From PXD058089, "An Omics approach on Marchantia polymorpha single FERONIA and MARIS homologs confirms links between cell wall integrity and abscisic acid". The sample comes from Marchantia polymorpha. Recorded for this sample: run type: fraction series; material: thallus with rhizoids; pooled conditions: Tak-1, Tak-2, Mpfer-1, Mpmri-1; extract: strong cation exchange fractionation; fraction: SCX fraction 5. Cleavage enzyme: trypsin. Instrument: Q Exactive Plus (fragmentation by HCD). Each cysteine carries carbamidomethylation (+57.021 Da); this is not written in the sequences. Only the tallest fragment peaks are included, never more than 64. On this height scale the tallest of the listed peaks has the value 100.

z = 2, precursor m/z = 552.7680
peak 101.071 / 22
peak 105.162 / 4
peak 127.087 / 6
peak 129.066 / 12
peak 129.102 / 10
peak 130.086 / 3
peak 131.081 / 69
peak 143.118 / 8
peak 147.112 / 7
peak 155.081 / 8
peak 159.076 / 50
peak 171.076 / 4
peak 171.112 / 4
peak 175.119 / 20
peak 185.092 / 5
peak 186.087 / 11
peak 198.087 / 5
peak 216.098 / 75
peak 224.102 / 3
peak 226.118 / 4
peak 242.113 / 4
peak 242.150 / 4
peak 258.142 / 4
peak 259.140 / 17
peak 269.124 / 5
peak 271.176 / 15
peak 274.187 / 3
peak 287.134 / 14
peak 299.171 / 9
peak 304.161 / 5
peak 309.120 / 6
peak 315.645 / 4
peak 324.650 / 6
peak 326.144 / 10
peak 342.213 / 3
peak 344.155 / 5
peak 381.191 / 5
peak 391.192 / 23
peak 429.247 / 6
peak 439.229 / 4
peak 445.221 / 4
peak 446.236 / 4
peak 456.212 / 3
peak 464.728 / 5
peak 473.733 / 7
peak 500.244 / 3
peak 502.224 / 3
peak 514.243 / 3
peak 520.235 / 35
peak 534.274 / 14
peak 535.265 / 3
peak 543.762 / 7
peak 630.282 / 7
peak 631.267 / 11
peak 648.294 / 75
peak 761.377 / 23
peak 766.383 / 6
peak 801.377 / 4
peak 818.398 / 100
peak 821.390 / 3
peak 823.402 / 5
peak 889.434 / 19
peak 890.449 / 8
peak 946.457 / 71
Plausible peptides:
- SAGAGLQESER	confident
Mods: none; Calculated mass: 1103.5207 Da; Intensity explained: 84%; Cleavages seen: 9 of 10; Neutral mass: 1103.521 Da
Assignments: y1 = 175.119 | y2 = 304.161 | y3 = 391.192 | y4 = 520.235 | y5 = 648.294 | y5++ = 324.650 | y6 = 761.377 | y6++ = 381.191 | y7 = 818.398 | y8 = 889.434 | y8++ = 445.221 | y9 = 946.457 | y9++ = 473.733 | b2 = 159.076 | b3 = 216.098 | b4 = 287.134 | b5 = 344.155 | b9 = 801.377 | y4-H2O = 502.224 | y5-H2O = 630.282 | y5-NH3 = 631.267 | y5-H2O++ = 315.645 | y9-H2O++ = 464.728 | y10-H2O++ = 500.244 | b3-H2O = 198.087 | b4-H2O = 269.124 | b5-H2O = 326.144 | b6-H2O = 439.229 | a2 = 131.081 | a4 = 259.140 | precursor-H2O++ = 543.762 | int(AG) = 129.066 | int(GL-CO) = 143.118 | int(GL) = 171.112 | int(GAG) = 186.087 | int(LQ) = 242.150 | int(GLQ) = 299.171 | imm. Q = 101.071